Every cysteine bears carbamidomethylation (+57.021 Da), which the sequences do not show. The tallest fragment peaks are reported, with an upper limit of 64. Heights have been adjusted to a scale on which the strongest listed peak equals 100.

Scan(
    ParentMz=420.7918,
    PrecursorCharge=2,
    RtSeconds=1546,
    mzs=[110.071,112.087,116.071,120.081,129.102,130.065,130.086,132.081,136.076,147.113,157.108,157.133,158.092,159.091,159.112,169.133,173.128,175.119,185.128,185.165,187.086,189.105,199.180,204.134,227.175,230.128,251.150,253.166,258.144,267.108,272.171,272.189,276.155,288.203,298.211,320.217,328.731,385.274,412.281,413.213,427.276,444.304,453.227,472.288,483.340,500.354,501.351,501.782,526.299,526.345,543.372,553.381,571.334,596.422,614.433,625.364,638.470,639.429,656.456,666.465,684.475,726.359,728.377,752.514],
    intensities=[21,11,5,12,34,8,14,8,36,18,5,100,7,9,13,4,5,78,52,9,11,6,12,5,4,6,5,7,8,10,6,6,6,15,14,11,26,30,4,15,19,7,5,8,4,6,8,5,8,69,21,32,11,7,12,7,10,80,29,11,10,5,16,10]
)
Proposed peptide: IALVRLR 60% or AILVRLR 30%
Measured neutral mass: 839.569 Da
Fragment assignments for the leading candidate: a2 (157.133) | y5-NH3 (639.429) | y1 (175.119) | y4-NH3 (526.345) | b2 (185.128) | b5 (553.381) | y5 (656.456) | y5++ (328.731) | y4 (543.372) | y3-NH3 (427.276) | y2 (288.203) | b3 (298.211) | Imm-R-NH3 (112.087) | b6 (666.465) | y5-NH3++ (320.217) | a6 (638.470) | y3 (444.304) | y1-NH3 (158.092) | y4++ (272.189) | y1-H2O (157.108) | precursor-NH3++ (412.281)

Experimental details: Peptides were generated by digestion with trypsin. The mass spectrometer was Q Exactive HF-X.